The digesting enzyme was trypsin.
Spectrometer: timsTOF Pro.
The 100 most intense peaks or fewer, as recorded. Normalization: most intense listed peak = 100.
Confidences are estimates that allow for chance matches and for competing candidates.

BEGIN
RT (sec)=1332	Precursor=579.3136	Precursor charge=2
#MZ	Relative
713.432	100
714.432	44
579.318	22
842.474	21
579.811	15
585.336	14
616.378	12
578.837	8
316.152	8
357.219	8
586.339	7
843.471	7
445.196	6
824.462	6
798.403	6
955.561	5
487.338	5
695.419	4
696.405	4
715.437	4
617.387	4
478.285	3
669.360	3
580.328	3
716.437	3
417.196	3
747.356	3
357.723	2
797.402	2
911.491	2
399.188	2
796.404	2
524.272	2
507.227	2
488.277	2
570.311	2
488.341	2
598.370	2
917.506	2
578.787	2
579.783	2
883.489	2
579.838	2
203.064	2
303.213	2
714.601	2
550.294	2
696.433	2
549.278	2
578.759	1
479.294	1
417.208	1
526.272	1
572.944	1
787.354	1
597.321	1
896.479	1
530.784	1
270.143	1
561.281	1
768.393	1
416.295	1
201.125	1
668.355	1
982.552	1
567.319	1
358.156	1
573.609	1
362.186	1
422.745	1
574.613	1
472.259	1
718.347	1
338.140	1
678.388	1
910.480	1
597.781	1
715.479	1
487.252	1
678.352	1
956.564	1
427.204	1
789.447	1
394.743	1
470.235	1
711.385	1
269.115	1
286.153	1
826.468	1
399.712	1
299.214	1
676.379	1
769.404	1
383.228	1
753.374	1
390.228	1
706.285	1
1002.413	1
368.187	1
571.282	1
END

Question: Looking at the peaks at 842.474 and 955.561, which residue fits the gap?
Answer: Subtraction gives 113.087, which matches the residue mass of leucine or isoleucine (L/I) (113.084).

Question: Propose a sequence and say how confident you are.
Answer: SDLEPEALRK
Certainty: 99%

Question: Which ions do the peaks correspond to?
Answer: 203.064: b2, 303.213: y2, 316.152: b3, 357.219: y6^2+, 357.723: y6^2+ isotope, 416.295: y3, 417.196: a4, 445.196: b4, 478.285: y8^2+, 487.338: y4, 488.341: y4 isotope, 570.311: precursor-18^2+, 598.370: y5-18, 616.378: y5, 617.387: y5 isotope, 695.419: y6-18, 696.405: y6-17, 713.432: y6, 714.432: y6 isotope, 715.437: y6 2nd isotope, 716.437: y6 3rd isotope, 824.462: y7-18, 842.474: y7, 843.471: y7 isotope, 955.561: y8, 956.564: y8 isotope

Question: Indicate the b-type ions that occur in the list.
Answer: b2, b3 and b4.

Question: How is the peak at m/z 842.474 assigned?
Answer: At m/z 842.474 the ion is y7, which denotes the last 7 residues (EPEALRK), charge 1+.

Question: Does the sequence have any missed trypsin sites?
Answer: The count is 1, after R9.